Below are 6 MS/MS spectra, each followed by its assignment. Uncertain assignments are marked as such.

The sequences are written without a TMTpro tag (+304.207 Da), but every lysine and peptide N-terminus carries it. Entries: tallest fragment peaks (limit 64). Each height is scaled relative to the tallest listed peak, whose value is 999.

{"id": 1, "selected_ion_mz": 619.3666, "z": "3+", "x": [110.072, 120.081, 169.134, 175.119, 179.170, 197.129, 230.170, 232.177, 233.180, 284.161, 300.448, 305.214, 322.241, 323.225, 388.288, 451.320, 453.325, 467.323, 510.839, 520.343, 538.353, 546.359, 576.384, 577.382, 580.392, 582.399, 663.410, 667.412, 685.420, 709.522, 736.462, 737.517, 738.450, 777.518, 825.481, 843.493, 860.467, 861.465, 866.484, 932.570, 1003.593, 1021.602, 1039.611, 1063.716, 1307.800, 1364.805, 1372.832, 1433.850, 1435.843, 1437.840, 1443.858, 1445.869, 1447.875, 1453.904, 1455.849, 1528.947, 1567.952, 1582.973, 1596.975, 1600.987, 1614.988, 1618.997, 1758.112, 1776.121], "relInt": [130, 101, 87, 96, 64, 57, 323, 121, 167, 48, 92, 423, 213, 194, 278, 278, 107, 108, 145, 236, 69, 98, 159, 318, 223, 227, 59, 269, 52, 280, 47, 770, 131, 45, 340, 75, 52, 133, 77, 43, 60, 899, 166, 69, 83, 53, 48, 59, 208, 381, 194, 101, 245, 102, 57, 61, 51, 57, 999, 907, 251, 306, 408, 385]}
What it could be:
1. KPVSAFS[Phospho]K (secure)
Fragment matches:
y(7)-H3PO4 1021.602
b(1) 737.517
intact tag 305.214
y(5)-H3PO4 825.481
a(1) 709.522
y(1) 451.320
y(3)-H3PO4 667.412
y(2)-H3PO4 520.343
b(4)++ 510.839
y(4)-H3PO4 738.450
b(3)++ 467.323
imm F 120.081
b(5)++ 546.359
b(7)-H3PO4 1307.800
PVS internal 284.161

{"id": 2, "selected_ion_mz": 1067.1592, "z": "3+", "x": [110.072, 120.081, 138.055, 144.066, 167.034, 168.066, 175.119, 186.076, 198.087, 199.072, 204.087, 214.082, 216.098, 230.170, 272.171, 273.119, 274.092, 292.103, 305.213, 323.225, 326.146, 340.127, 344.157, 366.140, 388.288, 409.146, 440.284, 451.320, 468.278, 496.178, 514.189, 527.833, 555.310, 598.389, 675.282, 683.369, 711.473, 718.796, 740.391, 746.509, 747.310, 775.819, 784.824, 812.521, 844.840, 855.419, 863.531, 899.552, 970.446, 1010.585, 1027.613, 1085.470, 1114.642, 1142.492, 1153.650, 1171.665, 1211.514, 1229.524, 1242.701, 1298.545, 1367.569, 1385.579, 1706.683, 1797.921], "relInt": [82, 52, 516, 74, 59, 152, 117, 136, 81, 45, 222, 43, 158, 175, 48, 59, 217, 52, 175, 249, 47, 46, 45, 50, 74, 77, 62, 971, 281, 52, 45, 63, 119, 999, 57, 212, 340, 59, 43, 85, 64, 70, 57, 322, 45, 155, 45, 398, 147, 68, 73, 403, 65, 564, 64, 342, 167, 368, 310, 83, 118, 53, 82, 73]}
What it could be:
1. YSQGDDDGSSS[Phospho]SGGSSVAGSQSTLFK (outside chance)
2. YSQGDDDGSSSSGGS[Phospho]SVAGSQSTLFK (outside chance)
3. YSQGDDDGSSSSGGSS[Phospho]VAGSQSTLFK (outside chance)
4. YSQGDDDGSSSS[Phospho]GGSSVAGSQSTLFK (outside chance)
Fragment matches, taking the likeliest candidate:
y(2) 598.389
y(1) 451.320
b(8) 1142.492
b(7) 1085.470
y(5) 899.552
b(9) 1229.524
y(8) 1171.665
y(3) 711.473
y(4) 812.521
y(9) 1242.701
b(1) 468.278
b(3) 683.369
intact tag 305.213
b(9)-H2O 1211.514
SQ internal 216.098
b(5) 855.419
b(6) 970.446
b(2) 555.310
b(10)-H2O 1298.545
SQ-H2O internal 198.087
y(6) 1027.613
y(6)-NH3 1010.585
y(7) 1114.642
y(8)-H2O 1153.650
a(1) 440.284
SQG internal 273.119
b(11)-H3PO4 1385.579
imm F 120.081
AGSQ internal 344.157
b(4) 740.391

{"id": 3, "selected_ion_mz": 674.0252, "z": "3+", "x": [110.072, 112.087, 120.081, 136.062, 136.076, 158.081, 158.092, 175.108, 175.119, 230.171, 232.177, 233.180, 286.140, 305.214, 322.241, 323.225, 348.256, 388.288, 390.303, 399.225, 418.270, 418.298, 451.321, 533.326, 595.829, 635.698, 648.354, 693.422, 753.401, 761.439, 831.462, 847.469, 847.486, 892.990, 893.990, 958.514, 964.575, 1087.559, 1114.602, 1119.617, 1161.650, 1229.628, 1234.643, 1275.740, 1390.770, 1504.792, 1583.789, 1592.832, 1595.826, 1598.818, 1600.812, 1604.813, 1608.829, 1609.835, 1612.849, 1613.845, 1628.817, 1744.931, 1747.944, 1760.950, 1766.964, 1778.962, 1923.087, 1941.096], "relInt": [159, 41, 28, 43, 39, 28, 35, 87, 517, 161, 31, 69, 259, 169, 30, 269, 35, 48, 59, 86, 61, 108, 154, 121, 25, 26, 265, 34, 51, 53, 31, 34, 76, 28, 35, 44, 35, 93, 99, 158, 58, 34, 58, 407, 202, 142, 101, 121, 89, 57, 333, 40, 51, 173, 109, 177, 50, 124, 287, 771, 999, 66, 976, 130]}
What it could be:
1. IDDLS[Phospho]QEIKDR (secure)
Fragment matches:
y(1) 175.119
b(3) 648.354
intact tag 305.214
y(10)-H3PO4 1504.792
b(2) 533.326
b(1) 418.298
b(7)-H3PO4 1087.559
y(4)++ 418.270
a(1) 390.303
y(7)-H3PO4 1161.650
b(4) 761.439
b(6)-H3PO4 958.514
imm R-NH3 112.087
y(5) 964.575
y(1)-NH3 158.092

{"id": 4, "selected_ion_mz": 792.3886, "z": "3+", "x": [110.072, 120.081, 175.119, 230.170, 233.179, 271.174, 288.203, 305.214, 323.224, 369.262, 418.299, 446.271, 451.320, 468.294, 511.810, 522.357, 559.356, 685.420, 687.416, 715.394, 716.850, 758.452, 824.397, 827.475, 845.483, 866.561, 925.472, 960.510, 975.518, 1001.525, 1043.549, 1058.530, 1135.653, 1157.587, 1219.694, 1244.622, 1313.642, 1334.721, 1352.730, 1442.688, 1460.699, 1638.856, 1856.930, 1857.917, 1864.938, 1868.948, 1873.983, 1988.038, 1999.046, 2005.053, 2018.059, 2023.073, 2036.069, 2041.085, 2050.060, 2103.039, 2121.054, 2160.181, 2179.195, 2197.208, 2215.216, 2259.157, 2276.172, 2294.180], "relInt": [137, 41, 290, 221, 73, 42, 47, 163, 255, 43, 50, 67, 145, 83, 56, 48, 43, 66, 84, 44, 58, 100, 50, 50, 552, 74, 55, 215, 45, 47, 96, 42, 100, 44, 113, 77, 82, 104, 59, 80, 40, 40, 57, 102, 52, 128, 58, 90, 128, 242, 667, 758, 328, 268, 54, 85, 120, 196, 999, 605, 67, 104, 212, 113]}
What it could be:
1. KES[Phospho]SNT[Phospho]DSAGALGTLR (secure)
Fragment matches:
y(9) 845.483
y(1) 175.119
y(10) 960.510
intact tag 305.214
y(8) 758.452
y(11)-H3PO4 1043.549
y(7) 687.416
b(3)-H3PO4++ 468.294
y(13)-H3PO4 1244.622
b(2) 866.561
y(4) 446.271
b(7)-H3PO4++ 716.850
b(4)-H3PO4++ 511.810
b(10)-H3PO4++ 824.397
y(9)-H2O 827.475
y(2) 288.203
y(12)-H3PO4 1157.587
b(1)++ 369.262
y(5) 559.356
y(2)-NH3 271.174

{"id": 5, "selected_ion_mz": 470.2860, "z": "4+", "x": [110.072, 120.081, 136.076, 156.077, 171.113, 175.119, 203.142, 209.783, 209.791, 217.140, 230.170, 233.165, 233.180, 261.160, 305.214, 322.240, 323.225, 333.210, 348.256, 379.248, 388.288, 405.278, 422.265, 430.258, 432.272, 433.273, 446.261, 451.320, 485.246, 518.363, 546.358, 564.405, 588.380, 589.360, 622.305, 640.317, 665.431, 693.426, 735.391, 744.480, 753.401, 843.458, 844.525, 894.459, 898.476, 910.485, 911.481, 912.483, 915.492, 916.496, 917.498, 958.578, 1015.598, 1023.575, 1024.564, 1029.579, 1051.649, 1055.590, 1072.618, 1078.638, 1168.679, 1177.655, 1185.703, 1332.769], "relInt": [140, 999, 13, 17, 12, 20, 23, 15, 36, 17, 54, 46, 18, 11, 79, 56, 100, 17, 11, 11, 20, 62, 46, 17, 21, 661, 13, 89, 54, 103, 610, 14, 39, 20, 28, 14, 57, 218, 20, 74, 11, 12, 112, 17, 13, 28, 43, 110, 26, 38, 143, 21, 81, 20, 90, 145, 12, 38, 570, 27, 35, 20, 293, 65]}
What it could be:
1. QLFLGGVDRHK (secure)
Fragment matches:
imm F 120.081
b(1) 433.273
b(2) 546.358
y(7) 1072.618
y(8) 1185.703
b(3) 693.426
imm H 110.072
a(2) 518.363
y(1) 451.320
y(6) 1015.598
intact tag 305.214
y(3) 744.480
y(9) 1332.769
a(1) 405.278
a(3) 665.431
LF-CO internal 233.165
y(2) 588.380
y(7)-NH3 1055.590
y(8)-NH3 1168.679
y(5) 958.578
y(4)++ 430.258
LG internal 171.113
LF internal 261.160

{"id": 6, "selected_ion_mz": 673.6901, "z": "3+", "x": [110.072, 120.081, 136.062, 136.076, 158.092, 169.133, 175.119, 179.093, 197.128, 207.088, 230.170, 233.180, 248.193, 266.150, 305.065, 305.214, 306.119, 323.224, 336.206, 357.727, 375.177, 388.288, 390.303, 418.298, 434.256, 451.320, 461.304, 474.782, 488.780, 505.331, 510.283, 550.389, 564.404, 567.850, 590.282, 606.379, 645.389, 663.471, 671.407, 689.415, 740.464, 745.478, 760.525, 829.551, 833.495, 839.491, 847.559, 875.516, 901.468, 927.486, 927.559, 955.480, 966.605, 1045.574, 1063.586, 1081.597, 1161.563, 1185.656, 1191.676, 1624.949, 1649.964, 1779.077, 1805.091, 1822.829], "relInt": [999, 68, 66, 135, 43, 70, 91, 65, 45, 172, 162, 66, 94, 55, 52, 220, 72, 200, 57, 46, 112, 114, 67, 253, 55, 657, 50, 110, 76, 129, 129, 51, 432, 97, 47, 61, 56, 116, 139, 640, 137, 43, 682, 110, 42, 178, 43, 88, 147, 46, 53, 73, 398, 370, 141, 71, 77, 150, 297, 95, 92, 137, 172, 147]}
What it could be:
1. LSTT[Phospho]PAHS[Phospho]PVLK (secure)
Fragment matches:
imm H 110.072
y(4) 760.525
y(1) 451.320
b(4)-H3PO4 689.415
y(2) 564.404
y(6)-H3PO4 966.605
b(1) 418.298
intact tag 305.214
b(2) 505.331
y(3) 663.471
y(5)-H3PO4 829.551
y(8)-H3PO4++ 567.850
b(8)-H3PO4 1161.563
b(6) 955.480
PV-CO internal 169.133
a(1) 390.303
b(3) 606.379
HS[Phospho] internal 305.065
a(6) 927.486
PV internal 197.128

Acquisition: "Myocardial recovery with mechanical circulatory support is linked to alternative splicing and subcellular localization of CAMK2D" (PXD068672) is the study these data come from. The sample under study is from Homo sapiens. SP3 digestion with Lys-C/trypsin, serial TiO2 then Fe-NTA phosphopeptide enrichment, TMTpro labelling, high-pH reversed-phase fractionation into 12 fractions, nanoLC C18 on Q Exactive HF-X, MS2 by HCD. The proteins were cleaved with trypsin. The instrument used was Q Exactive HF-X. Peaks come from MaxQuant's processed lists, in which most multiply charged fragments are given as 1+.